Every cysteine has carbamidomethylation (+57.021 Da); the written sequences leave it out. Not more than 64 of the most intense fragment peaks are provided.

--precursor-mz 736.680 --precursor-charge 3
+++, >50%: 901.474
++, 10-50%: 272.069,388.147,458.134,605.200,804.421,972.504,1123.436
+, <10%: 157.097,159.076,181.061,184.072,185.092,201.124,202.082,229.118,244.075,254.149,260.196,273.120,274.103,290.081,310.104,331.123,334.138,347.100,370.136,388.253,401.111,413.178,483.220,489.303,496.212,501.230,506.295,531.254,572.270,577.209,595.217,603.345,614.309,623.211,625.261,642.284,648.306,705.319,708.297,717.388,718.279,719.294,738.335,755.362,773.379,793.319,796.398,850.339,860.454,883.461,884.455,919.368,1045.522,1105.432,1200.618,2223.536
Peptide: ECEGFLGGSADLAPSNNTQLK (prob. 0.99)
Mods: only the fixed ones; Elemental formula: C92H146N26O35S; Monoisotopic mass: 2207.0165 Da; Share of listed intensity explained: 79%; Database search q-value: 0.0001; Order taken from the database: E1-C2, E3-F5, L6-G7, S9-A10, L20-K21
Explained peaks:
m/z 260.196: y2
m/z 388.253: y3
m/z 489.303: y4
m/z 603.345: y5
m/z 717.388: y6
m/z 804.421: y7
m/z 901.474: y8
m/z 972.504: y9
m/z 1200.618: y11
m/z 290.081: b2
m/z 623.211: b5
m/z 793.319: b7
m/z 850.339: b8
m/z 1123.436: b11
m/z 883.461: y8-H2O
m/z 884.455: y8-NH3
m/z 272.069: b2-H2O
m/z 401.111: b3-H2O
m/z 458.134: b4-H2O
m/z 605.200: b5-H2O
m/z 718.279: b6-H2O
m/z 919.368: b9-H2O
m/z 1105.432: b11-H2O
m/z 595.217: a5
m/z 157.097: int(PS-CO)
m/z 159.076: int(SA)
m/z 184.072: int(SN-H2O)
m/z 185.092: int(PS)
m/z 201.124: int(DL-CO)
m/z 202.082: int(SN)
m/z 229.118: int(DL)
m/z 273.120: int(GGSA)
m/z 274.103: int(SAD)
m/z 331.123: int(GSAD)
m/z 334.138: int(EGF)
m/z 347.100: int(CEG)
m/z 413.178: int(PSNN)
m/z 642.284: int(PSNNTQ)

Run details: The sample: organism: Helicobacter pylori. Enzyme used for proteolysis: trypsin.